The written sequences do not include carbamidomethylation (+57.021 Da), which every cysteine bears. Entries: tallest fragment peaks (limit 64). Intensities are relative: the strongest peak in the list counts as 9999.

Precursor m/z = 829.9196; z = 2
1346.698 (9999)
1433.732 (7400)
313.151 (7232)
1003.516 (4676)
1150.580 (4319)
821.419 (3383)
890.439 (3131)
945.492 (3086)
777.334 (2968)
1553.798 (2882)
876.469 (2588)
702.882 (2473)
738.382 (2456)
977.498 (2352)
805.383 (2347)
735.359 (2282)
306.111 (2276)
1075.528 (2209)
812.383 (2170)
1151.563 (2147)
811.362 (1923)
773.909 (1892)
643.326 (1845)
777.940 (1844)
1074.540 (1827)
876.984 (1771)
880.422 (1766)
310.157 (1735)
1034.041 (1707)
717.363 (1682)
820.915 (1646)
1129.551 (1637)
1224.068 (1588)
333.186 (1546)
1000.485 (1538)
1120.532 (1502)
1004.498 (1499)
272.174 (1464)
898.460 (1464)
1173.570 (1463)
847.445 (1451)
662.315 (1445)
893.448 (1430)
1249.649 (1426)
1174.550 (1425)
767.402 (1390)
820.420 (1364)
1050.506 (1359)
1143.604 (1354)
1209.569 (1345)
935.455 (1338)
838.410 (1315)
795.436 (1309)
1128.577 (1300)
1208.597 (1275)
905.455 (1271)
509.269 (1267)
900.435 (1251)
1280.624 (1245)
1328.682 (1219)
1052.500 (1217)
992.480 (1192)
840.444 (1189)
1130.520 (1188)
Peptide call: PQSPVFLLDEAESAR
Match confidence: high, 99%
Other candidates: none in contention
Calculated mass: 1657.8312 Da
Error: -3.9 ppm
Bonds covered: 9 of 14
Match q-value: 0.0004
Residues the ladder does not order: P1-Q2, E10-E12, S13-R15
Peak labels: 1346.698 is y12, 1433.732 is y13, 313.151 is b3, 1003.516 is y9, 1150.580 is y10, 821.419 is precursor-17^2, 890.439 is y8, 777.334 is y7, 717.363 is y13^2, 820.915 is precursor-18^2, 333.186 is y3, 662.315 is y6, 1249.649 is y11, 509.269 is b5, 1328.682 is y12-18

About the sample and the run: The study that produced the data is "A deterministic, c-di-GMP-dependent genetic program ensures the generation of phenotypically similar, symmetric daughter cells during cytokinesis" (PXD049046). organism=Myxococcus xanthus. Recorded for this sample: material: cells; treatment: biotin 100 µM and cephalexin 35 µg/ml; time: 4 h; medium: 1% CTT liquid medium; extract: streptavidin enrichment of biotinylated proteins, on-bead tryptic digest. Cleaved with trypsin. Note that the data were acquired on Orbitrap Exploris 480 with HCD fragmentation.